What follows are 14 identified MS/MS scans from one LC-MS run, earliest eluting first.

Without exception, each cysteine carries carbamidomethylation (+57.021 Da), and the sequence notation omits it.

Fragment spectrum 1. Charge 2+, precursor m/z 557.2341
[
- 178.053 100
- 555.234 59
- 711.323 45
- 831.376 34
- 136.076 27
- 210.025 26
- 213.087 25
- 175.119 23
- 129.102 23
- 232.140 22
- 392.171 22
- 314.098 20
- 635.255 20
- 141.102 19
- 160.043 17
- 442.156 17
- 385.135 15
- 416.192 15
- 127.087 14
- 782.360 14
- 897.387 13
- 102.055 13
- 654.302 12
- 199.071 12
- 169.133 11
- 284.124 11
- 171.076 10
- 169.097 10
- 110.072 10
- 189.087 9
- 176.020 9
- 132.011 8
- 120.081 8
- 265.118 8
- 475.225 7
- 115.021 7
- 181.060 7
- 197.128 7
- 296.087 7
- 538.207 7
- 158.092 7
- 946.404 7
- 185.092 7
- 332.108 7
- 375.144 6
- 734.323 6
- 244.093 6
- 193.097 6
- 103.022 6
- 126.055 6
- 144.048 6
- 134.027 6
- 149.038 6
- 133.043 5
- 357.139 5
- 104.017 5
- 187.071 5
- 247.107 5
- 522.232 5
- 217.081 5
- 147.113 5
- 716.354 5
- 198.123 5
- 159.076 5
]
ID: ESDAGVYGCR (secure, 99%)
Error: -1.8 ppm
Peaks accounted for: 102.055 (a1), 133.043 (imm(C(cam))), 136.076 (imm(Y)), 158.092 (y1-17), 175.119 (y1), 189.087 (a2), 199.071 (b2-18), 217.081 (b2), 244.093 (internal DAG), 314.098 (b3-18), 332.108 (b3), 375.144 (y3-17), 385.135 (b4-18), 392.171 (y3), 442.156 (b5-18), 538.207 (y4-17), 555.234 (y4), 654.302 (y5), 711.323 (y6), 782.360 (y7), 897.387 (y8)

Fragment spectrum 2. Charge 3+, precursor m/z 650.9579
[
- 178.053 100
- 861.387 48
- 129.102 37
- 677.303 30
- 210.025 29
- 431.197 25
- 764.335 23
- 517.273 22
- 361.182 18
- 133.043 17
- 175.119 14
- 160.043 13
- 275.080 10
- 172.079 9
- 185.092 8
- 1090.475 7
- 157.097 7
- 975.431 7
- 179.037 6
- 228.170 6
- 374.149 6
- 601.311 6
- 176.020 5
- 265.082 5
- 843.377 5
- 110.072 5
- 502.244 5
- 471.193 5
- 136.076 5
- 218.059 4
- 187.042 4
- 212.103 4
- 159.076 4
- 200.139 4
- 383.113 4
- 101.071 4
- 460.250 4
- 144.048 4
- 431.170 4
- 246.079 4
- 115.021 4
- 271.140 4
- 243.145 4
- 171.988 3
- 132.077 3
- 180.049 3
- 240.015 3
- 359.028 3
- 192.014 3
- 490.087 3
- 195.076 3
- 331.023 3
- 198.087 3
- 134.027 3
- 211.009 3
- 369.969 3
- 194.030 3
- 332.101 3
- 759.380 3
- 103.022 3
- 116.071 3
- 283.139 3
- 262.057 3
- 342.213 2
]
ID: VKNCVGTGCNPSCGVGER (secure, 99%)
Error: +0.7 ppm
Peaks accounted for: 133.043 (imm(C(cam))), 175.119 (y1), 228.170 (b2), 332.101 (internal GCN), 342.213 (b3), 361.182 (y3), 374.149 (internal NCV), 431.170 (internal NCVG), 431.197 (y8^2), 460.250 (y4), 502.244 (b4), 517.273 (y5), 601.311 (b5), 677.303 (y6), 759.380 (b7), 764.335 (y7), 843.377 (y8-18), 861.387 (y8), 975.431 (y9), 1090.475 (b10)

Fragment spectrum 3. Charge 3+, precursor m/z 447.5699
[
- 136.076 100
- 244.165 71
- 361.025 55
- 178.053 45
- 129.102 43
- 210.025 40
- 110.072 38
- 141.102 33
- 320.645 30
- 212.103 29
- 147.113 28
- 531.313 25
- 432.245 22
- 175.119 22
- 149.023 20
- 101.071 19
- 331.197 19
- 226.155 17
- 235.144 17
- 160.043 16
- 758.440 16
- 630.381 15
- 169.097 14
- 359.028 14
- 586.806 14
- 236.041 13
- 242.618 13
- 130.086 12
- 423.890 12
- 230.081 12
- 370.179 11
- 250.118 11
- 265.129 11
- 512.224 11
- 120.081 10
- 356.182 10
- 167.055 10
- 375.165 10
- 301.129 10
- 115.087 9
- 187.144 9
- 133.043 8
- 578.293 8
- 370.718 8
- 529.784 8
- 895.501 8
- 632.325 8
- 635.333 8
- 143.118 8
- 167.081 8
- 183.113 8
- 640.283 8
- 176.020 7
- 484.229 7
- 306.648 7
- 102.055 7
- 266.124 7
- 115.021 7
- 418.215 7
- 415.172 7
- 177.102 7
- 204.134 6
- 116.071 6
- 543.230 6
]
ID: APNYHQVVTSPK (secure, 99%)
Error: -0.4 ppm
Peaks accounted for: 101.071 (imm(Q)), 110.072 (imm(H)), 129.102 (y1-18), 130.086 (y1-17), 136.076 (imm(Y)), 141.102 (a2), 147.113 (y1), 169.097 (b2), 212.103 (internal PN), 226.155 (y2-18), 244.165 (y2), 265.129 (b3-18), 266.124 (internal HQ), 301.129 (internal YH), 331.197 (y3), 370.718 (y7-18^2), 375.165 (internal PNY), 415.172 (internal NYH), 423.890 (y11^3), 432.245 (y4), 512.224 (internal PNYH), 529.784 (y9^2), 531.313 (y5), 543.230 (internal NYHQ), 578.293 (y10-17^2), 586.806 (y10^2), 630.381 (y6), 635.333 (y11^2), 640.283 (internal PNYHQ), 758.440 (y7), 895.501 (y8)

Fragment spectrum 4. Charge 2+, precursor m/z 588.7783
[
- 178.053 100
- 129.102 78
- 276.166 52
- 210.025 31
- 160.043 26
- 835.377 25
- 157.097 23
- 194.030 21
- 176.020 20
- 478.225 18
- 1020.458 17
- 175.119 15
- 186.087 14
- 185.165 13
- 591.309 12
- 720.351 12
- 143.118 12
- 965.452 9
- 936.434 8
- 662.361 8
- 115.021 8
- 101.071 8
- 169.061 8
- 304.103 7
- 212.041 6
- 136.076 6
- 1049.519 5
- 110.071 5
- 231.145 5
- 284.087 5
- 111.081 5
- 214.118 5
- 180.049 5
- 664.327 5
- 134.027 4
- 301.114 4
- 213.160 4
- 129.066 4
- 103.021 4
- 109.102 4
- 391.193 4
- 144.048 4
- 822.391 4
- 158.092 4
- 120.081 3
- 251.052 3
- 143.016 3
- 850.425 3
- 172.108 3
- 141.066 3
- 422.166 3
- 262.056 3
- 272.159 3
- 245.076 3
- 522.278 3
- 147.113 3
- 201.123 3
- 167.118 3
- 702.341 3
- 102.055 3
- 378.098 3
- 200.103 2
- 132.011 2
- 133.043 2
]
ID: GVGQDELSDTR (secure, 99%)
Error: +0.2 ppm
Peaks accounted for: 101.071 (imm(Q)), 102.055 (imm(E)), 129.102 (a2), 157.097 (b2), 158.092 (y1-17), 175.119 (y1), 214.118 (b3), 276.166 (y2), 301.114 (internal GQD), 391.193 (y3), 478.225 (y4), 591.309 (y5), 702.341 (y6-18), 720.351 (y6), 835.377 (y7), 1020.458 (y9)

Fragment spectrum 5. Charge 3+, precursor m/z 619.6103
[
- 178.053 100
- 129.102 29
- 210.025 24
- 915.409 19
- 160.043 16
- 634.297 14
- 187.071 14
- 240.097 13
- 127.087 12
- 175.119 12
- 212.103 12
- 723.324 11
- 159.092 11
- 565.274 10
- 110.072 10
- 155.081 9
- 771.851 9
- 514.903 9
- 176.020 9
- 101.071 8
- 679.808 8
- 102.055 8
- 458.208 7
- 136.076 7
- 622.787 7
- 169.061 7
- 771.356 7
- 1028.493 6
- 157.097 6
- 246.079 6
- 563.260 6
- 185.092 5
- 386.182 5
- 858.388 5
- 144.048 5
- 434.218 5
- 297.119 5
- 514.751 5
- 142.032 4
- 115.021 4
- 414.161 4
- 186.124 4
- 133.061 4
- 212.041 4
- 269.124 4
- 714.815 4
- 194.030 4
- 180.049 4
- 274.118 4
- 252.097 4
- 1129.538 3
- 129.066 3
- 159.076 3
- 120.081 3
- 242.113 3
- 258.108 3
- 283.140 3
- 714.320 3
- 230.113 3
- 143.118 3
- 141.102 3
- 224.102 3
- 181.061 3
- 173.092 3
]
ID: EGAGPSNDTLGSHAECVR (secure, 99%)
Error: -1.5 ppm
Peaks accounted for: 102.055 (a1), 110.072 (imm(H)), 159.076 (a2), 169.061 (b2-18), 175.119 (y1), 187.071 (b2), 224.102 (internal GPS-18), 230.113 (a3), 240.097 (b3-18), 242.113 (internal GPS), 258.108 (b3), 283.140 (internal GAGP), 297.119 (b4-18), 386.182 (y6^2), 414.161 (internal PSND), 434.218 (y3), 458.208 (y8^2), 514.751 (y9^2), 563.260 (y4), 565.274 (y10^2), 622.787 (y11^2), 634.297 (y5), 679.808 (y12^2), 714.320 (y13-18^2), 714.815 (y13-17^2), 723.324 (y13^2), 771.356 (y6), 771.851 (y14^2), 858.388 (y7), 915.409 (y8), 1028.493 (y9), 1129.538 (y10)

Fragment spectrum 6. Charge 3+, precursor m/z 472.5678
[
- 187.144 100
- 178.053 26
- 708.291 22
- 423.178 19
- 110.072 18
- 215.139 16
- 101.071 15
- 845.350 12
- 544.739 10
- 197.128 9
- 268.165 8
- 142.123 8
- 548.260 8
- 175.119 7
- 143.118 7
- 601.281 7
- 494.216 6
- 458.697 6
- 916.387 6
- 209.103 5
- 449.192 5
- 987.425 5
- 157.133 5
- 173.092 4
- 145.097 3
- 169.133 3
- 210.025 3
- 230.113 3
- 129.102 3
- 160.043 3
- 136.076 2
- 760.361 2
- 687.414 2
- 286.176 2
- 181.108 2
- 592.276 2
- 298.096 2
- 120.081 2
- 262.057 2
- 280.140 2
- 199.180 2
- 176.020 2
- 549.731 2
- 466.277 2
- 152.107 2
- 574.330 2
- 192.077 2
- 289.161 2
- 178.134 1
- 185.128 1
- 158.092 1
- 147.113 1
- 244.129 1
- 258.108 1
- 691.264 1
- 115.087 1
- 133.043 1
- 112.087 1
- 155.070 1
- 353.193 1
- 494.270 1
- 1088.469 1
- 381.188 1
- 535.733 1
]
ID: TILTAAHCVCNR (secure, 99%)
Error: +0.4 ppm
Peaks accounted for: 110.072 (imm(H)), 112.087 (imm(R-17)), 133.043 (imm(C(cam))), 145.097 (internal TA-28), 158.092 (y1-17), 173.092 (internal TA), 175.119 (y1), 181.108 (internal AH-28), 187.144 (a2), 197.128 (b2-18), 209.103 (internal AH), 215.139 (b2), 244.129 (internal TAA), 268.165 (internal LTA-18), 280.140 (internal AAH), 286.176 (internal LTA), 289.161 (y2), 298.096 (internal HC), 381.188 (internal TAAH), 423.178 (y6^2), 449.192 (y3), 458.697 (y7^2), 494.216 (y8^2), 535.733 (y9-18^2), 544.739 (y9^2), 548.260 (y4), 592.276 (y10-18^2), 601.281 (y10^2), 691.264 (y5-17), 708.291 (y5), 845.350 (y6), 916.387 (y7), 987.425 (y8), 1088.469 (y9)

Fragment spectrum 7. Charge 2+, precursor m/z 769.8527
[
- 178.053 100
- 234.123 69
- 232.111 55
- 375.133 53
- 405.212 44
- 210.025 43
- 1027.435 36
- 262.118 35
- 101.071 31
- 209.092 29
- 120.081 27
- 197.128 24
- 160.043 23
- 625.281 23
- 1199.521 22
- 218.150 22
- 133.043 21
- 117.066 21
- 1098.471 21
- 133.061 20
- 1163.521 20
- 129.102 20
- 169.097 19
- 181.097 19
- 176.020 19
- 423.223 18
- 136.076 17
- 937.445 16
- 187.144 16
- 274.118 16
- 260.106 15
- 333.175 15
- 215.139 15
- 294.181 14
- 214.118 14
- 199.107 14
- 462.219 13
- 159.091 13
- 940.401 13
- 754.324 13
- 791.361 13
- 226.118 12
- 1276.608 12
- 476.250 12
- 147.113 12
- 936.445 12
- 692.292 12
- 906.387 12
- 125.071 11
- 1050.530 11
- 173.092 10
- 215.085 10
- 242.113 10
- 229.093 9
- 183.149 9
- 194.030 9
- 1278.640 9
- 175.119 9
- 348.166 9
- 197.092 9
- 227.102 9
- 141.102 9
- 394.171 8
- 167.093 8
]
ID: EPITASWEYEDAK (secure, 99%)
Error: -1.8 ppm
Peaks accounted for: 129.102 (y1-18), 136.076 (imm(Y)), 147.113 (y1), 159.091 (imm(W)), 199.107 (a2), 209.092 (b2-18), 218.150 (y2), 227.102 (b2), 333.175 (y3), 423.223 (b4-18), 462.219 (y4), 625.281 (y5), 754.324 (y6), 940.401 (y7), 1027.435 (y8), 1098.471 (y9), 1199.521 (y10)

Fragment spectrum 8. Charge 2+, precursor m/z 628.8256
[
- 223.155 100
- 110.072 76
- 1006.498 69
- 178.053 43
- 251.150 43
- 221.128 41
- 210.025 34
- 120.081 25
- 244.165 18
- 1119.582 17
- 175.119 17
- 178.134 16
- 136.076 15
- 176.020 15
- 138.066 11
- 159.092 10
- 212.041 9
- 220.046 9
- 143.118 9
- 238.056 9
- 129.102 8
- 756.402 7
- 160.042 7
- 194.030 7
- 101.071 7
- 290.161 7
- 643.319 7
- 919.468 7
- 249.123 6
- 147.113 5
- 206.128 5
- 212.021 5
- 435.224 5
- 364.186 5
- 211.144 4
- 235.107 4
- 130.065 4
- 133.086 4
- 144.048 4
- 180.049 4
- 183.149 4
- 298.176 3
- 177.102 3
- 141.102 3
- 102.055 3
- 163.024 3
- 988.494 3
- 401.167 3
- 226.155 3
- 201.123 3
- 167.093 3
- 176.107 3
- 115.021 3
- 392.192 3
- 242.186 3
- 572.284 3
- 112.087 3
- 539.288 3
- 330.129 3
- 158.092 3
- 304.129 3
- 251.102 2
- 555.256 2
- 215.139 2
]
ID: HISYIAYFSR (secure, 99%)
Error: +1.3 ppm
Peaks accounted for: 110.072 (imm(H)), 112.087 (imm(R-17)), 120.081 (imm(F)), 136.076 (imm(Y)), 158.092 (y1-17), 175.119 (y1), 201.123 (internal IS), 223.155 (a2), 235.107 (internal AY), 251.102 (internal SY), 251.150 (b2), 364.186 (internal ISY), 392.192 (y3-17), 435.224 (internal SYIA), 555.256 (y4-17), 572.284 (y4), 643.319 (y5), 756.402 (y6), 919.468 (y7), 988.494 (y8-18), 1006.498 (y8), 1119.582 (y9)

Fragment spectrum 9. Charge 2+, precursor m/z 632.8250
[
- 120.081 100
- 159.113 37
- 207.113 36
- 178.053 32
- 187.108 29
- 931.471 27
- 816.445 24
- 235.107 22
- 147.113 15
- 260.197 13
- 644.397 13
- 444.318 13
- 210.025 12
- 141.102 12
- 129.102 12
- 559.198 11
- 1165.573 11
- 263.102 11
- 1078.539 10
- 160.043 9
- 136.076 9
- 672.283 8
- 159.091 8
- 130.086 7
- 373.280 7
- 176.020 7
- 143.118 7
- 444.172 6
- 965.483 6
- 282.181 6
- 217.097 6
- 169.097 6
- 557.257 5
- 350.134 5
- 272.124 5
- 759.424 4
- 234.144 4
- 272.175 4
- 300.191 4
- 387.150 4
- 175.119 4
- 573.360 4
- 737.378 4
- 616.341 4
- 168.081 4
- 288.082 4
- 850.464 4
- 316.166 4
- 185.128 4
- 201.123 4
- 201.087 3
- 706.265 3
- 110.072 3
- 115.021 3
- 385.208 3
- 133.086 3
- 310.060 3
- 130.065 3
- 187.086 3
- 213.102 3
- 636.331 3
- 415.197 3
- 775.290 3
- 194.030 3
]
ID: VSFDGDAEAIIK (secure, 99%)
Error: +0.6 ppm
Peaks accounted for: 120.081 (imm(F)), 129.102 (y1-18), 130.086 (y1-17), 147.113 (y1), 159.113 (a2), 169.097 (b2-18), 185.128 (internal AI), 187.108 (b2), 201.087 (internal AE), 207.113 (internal SF-28), 217.097 (internal SF-18), 235.107 (internal SF), 260.197 (y2), 263.102 (internal FD), 272.124 (internal AEA), 288.082 (internal DGD), 316.166 (b3-18), 350.134 (internal SFD), 373.280 (y3), 385.208 (internal AEAI), 387.150 (internal DAEA), 444.318 (y4), 573.360 (y5), 644.397 (y6), 759.424 (y7), 816.445 (y8), 931.471 (y9), 1078.539 (y10), 1165.573 (y11)

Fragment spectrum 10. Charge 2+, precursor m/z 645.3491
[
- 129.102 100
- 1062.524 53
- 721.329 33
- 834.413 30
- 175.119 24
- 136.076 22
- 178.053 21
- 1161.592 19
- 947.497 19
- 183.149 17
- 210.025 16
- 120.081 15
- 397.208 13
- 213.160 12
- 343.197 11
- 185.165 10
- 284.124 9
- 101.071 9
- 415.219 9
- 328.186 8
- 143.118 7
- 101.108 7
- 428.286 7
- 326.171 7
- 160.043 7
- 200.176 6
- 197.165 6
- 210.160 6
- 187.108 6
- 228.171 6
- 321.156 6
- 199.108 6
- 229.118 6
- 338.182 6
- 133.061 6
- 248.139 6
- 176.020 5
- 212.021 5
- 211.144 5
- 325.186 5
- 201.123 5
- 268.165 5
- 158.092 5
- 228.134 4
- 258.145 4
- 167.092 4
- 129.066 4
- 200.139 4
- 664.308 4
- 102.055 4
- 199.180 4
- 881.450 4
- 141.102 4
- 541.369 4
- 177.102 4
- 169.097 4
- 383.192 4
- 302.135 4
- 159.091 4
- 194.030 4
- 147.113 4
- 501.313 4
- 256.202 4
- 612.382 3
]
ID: KVDILGYYYR (secure, 99%)
Error: +1.6 ppm
Peaks accounted for: 101.108 (a1), 136.076 (imm(Y)), 158.092 (y1-17), 175.119 (y1), 200.176 (a2), 201.123 (internal DI-28), 210.160 (b2-18), 211.144 (b2-17), 228.171 (b2), 229.118 (internal DI), 321.156 (y2-17), 325.186 (b3-18), 326.171 (b3-17), 328.186 (internal VDI), 338.182 (y2), 343.197 (b3), 664.308 (y4), 721.329 (y5), 834.413 (y6), 947.497 (y7), 1062.524 (y8), 1161.592 (y9)

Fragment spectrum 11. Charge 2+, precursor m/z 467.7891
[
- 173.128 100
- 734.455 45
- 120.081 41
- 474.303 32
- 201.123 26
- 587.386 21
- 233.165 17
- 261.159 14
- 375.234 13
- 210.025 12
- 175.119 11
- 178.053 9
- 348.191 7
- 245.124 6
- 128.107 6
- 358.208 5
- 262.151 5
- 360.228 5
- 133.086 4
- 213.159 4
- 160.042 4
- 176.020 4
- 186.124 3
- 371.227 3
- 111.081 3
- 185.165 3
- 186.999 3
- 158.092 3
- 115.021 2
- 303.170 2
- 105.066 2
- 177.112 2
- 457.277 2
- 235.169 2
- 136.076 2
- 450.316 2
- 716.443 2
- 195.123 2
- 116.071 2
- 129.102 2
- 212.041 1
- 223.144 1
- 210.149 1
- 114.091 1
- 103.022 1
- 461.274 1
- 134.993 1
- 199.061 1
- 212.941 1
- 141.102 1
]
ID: SIFLVLSR (secure, 99%)
Error: -1.2 ppm
Peaks accounted for: 120.081 (imm(F)), 158.092 (y1-17), 173.128 (a2), 175.119 (y1), 185.165 (internal LV-28), 201.123 (b2), 213.159 (internal LV), 233.165 (internal IF-28), 245.124 (y2-17), 261.159 (internal IF), 262.151 (y2), 348.191 (b3), 358.208 (y3-17), 360.228 (internal FLV), 375.234 (y3), 457.277 (y4-17), 461.274 (b4), 474.303 (y4), 587.386 (y5), 716.443 (y6-18), 734.455 (y6)

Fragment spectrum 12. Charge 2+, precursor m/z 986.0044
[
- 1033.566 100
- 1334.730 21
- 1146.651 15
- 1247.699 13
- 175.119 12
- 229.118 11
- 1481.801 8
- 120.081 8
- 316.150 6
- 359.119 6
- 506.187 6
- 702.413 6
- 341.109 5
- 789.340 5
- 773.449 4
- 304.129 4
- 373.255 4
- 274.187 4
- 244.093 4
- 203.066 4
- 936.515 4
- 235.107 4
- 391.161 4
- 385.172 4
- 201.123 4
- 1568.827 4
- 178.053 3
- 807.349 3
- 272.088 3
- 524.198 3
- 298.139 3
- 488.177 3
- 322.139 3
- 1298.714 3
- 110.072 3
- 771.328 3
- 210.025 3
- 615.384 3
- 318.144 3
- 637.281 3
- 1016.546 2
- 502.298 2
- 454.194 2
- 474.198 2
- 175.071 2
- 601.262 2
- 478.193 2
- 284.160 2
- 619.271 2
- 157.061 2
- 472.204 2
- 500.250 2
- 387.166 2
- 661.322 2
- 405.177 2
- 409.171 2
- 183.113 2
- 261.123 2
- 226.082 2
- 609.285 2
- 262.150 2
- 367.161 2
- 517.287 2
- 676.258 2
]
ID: IDSSSFSTLPYASLEVVR (secure, 99%)
Error: -2.8 ppm
Peaks accounted for: 120.081 (imm(F)), 157.061 (internal SS-18), 175.071 (internal SS), 175.119 (y1), 201.123 (a2), 203.066 (internal DS), 229.118 (b2), 235.107 (internal SF), 261.123 (internal PY), 274.187 (y2), 298.139 (b3-18), 304.129 (internal SSF-18), 316.150 (b3), 322.139 (internal SSF), 373.255 (y3), 385.172 (b4-18), 409.171 (internal SSSF), 472.204 (b5-18), 502.298 (y4), 517.287 (y9^2), 609.285 (a6), 615.384 (y5), 619.271 (b6-18), 637.281 (b6), 661.322 (internal PYASLE), 702.413 (y6), 773.449 (y7), 807.349 (b8-18), 936.515 (y8), 1016.546 (y9-17), 1033.566 (y9), 1146.651 (y10), 1247.699 (y11), 1334.730 (y12), 1481.801 (y13), 1568.827 (y14)

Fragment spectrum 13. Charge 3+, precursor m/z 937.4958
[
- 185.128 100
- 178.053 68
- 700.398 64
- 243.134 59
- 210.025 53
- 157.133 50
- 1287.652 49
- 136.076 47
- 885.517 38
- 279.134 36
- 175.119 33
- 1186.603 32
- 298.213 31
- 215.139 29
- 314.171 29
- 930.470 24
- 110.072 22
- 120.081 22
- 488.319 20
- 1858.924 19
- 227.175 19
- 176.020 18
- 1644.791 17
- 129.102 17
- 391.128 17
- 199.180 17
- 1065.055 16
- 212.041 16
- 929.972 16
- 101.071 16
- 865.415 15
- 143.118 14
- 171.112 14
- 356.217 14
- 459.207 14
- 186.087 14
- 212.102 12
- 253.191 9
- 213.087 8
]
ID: ALLEAGQGLVTIDEITGEDGKPDLTVR (probable, 90%)
Error: -1.9 ppm
Peaks accounted for: 101.071 (imm(Q)), 143.118 (internal GL-28), 157.133 (a2), 171.112 (internal GL), 175.119 (y1), 185.128 (b2), 186.087 (internal GQ), 199.180 (internal LL-28), 213.087 (internal PD), 215.139 (internal TI), 227.175 (internal LL), 243.134 (internal LE), 298.213 (b3), 314.171 (internal LEA), 356.217 (internal LLE), 459.207 (internal TIDE), 488.319 (y4), 700.398 (y6), 885.517 (y8), 929.972 (y17^2), 930.470 (y17^2 13C), 1186.603 (y11), 1287.652 (y12), 1644.791 (y15), 1858.924 (y17)

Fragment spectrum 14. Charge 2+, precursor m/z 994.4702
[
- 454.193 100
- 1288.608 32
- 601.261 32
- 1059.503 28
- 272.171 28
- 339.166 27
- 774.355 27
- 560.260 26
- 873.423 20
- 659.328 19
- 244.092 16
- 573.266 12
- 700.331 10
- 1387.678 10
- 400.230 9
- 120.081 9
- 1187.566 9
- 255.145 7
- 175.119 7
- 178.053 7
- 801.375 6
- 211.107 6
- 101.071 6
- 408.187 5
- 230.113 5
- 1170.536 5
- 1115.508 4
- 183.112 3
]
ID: (pyro)-QVQDFVTQWVDVCQPR (secure, 99%)
Error: +0.0 ppm
Peaks accounted for: 101.071 (imm(Q)), 120.081 (imm(F)), 175.119 (y1), 183.112 (a2), 211.107 (b2), 230.113 (internal TQ), 244.092 (internal QD), 255.145 (y2-17), 272.171 (y2), 339.166 (b3), 400.230 (y3), 454.193 (b4), 560.260 (y4), 573.266 (a5), 601.261 (b5), 659.328 (y5), 700.331 (b6), 774.355 (y6), 801.375 (b7), 873.423 (y7), 1059.503 (y8), 1115.508 (b9), 1170.536 (y9-17), 1187.566 (y9), 1288.608 (y10), 1387.678 (y11)

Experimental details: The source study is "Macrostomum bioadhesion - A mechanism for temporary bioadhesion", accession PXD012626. The material is from Macrostomum lignano. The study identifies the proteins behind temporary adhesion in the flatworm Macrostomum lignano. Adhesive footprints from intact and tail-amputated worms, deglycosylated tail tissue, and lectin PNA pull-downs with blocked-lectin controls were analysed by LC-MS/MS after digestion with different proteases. The sample: strain: DV1; material: adhesive footprints. The digestion used trypsin. Fragmentation: HCD; instrument: Q Exactive.